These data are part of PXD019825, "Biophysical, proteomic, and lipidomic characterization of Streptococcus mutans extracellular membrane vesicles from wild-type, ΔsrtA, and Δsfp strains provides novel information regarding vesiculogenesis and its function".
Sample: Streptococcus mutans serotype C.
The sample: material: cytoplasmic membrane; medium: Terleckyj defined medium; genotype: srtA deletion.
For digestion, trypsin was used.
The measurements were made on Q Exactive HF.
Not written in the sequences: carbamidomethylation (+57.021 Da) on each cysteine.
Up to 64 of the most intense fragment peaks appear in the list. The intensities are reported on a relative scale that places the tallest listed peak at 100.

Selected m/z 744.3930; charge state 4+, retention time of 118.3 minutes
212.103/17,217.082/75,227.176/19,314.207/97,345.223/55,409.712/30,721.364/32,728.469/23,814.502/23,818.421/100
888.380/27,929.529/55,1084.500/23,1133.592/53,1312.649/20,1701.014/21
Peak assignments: 314.207 is b_3; 929.529 is y_9; 814.502 is y_8
Interpretation: TVILPMSEKGEEPVISMGFDSPLAVLSK
How sure: tentative